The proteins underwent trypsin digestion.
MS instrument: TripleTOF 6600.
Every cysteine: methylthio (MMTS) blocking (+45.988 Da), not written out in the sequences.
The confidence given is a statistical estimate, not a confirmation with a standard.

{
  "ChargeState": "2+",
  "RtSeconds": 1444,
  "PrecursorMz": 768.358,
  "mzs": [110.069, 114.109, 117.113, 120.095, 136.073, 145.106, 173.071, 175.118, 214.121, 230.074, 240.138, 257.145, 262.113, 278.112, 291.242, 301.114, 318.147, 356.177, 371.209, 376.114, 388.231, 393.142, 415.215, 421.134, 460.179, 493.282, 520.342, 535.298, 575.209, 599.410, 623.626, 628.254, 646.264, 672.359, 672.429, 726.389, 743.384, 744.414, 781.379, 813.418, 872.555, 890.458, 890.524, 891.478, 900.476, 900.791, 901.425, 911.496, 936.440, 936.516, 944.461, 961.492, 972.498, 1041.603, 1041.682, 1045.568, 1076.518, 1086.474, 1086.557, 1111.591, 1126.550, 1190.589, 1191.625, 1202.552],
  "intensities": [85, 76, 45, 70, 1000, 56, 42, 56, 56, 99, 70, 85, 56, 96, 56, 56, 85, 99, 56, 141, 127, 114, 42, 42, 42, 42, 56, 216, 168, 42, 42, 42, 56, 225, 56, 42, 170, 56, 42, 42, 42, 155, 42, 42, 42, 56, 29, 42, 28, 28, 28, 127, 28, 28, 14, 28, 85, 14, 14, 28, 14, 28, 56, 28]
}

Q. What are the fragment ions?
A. 175.118 [y1 +R], 388.231 [y3 +NV], 535.298 [y4 +F], 672.359 [y5 +H], 743.384 [y6 +A], 890.458 [y7 +F], 961.492 [y8 +A], 1076.518 [y9 +D], 1190.589 [y10 +N], 460.179 [b4], 575.209 [b5 +D], 646.264 [b6 +A], 371.209 [y3-NH3], 726.389 [y6-NH3], 944.461 [y8-NH3], 628.254 [b6-H2O], 318.147 [a3], 214.121 [int(NV)], 230.074 [int(ND)], 262.113 [int(FN)], 278.112 [int(YN)], 301.114 [int(NDA)], 356.177 [int(FAH)], 393.142 [int(YND)], 110.069 [immonium H], 136.073 [immonium Y]

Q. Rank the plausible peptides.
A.
#1 [-17.0265]-QAYNDAFAHFNVR, 99%

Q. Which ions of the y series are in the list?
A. y1, y3, y4, y5, y6, y7, y8, y9 and y10.

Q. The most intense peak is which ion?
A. The ion observed at m/z 136.073 is immonium Y. It represents the immonium ion of tyrosine.

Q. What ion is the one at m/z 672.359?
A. For m/z 672.359, the assignment is y5: the last 5 residues (HFNVR), charge 1+.